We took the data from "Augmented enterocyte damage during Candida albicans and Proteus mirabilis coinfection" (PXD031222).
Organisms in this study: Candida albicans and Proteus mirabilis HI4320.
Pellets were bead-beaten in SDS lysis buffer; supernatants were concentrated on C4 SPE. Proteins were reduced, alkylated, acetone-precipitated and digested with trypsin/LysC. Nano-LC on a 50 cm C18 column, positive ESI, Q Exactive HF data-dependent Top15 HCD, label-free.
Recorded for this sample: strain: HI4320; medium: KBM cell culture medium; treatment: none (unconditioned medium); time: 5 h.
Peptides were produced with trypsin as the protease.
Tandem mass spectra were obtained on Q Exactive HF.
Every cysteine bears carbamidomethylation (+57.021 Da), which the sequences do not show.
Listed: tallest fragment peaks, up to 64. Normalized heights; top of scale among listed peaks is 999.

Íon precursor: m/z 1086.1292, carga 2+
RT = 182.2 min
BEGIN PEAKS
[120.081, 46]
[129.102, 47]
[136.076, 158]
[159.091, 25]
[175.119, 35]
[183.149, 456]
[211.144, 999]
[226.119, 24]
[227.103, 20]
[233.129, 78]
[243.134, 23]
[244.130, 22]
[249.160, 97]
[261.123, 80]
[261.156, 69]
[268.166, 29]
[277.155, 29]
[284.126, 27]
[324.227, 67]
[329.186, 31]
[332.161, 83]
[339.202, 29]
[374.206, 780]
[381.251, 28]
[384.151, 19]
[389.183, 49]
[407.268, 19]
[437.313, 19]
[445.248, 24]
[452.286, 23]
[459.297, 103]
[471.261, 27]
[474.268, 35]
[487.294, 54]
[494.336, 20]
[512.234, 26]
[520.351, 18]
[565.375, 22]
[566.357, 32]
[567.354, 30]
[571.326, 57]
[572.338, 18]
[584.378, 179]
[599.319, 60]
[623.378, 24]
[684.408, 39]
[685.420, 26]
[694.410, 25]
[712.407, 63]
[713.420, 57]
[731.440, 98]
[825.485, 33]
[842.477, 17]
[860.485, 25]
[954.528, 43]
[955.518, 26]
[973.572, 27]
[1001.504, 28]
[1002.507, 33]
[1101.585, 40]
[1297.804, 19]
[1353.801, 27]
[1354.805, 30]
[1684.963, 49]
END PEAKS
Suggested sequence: PLYIPYAGPILLEFPLLNK, probability 0.99
Modifications: none
Intensity explained: 83%
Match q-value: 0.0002
Taxon: Proteus mirabilis
Precursor neutral mass: 2170.244 Da
Order not shown by the fragments: P1-L2, P5-A7, G8-L11, N18-K19
Matched peaks: 211.14 b2; 374.21 b3; 183.15 a2; 584.38 y5; 136.08 imm(Y); 459.30 a4; 731.44 y6; 249.16 int. LY-CO; 332.16 int. PYA; 261.12 int. PY; 233.13 int. PY-CO; 261.16 y2; 324.23 int. PIL; 599.32 int. PYAGPI; 713.42 int. PILLEF; 487.29 b4; 389.18 int. PYAG; 1684.96 b15; 129.10 y1-H2O; 120.08 imm(F); 566.36 int. PILLE; 1354.81 y12 13C; 567.35 y5-NH3; 277.16 int. LY; 339.20 int. AGPI; 268.17 int. GPI; 381.25 int. GPIL; 973.57 y8; 1353.80 y12; 860.49 y7; 226.12 int. AGP; 243.13 int. LE; 244.13 y2-NH3; 437.31 int. PILL; 842.48 y7-H2O